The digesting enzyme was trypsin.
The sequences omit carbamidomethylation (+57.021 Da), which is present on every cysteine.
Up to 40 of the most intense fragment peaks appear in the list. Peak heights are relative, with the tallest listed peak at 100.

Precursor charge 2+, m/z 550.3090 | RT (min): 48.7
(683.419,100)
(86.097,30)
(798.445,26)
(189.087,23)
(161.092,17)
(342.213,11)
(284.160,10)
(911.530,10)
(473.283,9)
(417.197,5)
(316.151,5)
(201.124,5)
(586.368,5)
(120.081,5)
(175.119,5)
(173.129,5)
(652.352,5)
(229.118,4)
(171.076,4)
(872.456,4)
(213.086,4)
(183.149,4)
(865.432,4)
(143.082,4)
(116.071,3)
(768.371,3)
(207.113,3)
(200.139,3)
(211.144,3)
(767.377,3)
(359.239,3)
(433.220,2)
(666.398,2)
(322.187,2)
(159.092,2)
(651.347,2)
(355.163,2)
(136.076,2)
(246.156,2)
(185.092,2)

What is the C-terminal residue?
Arginine, written R.

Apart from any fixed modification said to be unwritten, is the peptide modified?
No modifications to list.

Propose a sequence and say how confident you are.
TSLDPINLAR
Probability: 99%

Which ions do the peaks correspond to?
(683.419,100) y6
(86.097,30) immonium L/I
(798.445,26) y7
(189.087,23) b2
(161.092,17) a2
(342.213,11) y6++
(284.160,10) b3-H2O
(911.530,10) y8
(473.283,9) y4
(417.197,5) b4
(316.151,5) int SLD
(201.124,5) int SL
(586.368,5) y5
(120.081,5) ?
(175.119,5) y1
(173.129,5) int SL-CO
(652.352,5) ?
(229.118,4) int LD
(171.076,4) b2-H2O
(872.456,4) ?
(213.086,4) int DP
(183.149,4) int PI-CO
(865.432,4) ?
(143.082,4) ?
(116.071,3) ?
(768.371,3) ?
(207.113,3) ?
(200.139,3) ?
(211.144,3) int PI
(767.377,3) ?
(359.239,3) y3
(433.220,2) ?
(666.398,2) y6-NH3
(322.187,2) ?
(159.092,2) ?
(651.347,2) ?
(355.163,2) ?
(136.076,2) ?
(246.156,2) y2
(185.092,2) int DP-CO

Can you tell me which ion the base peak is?
Ion y6 is the peak at m/z 683.419: the last 6 residues (PINLAR), charge 1+.

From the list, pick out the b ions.
b2 and b4.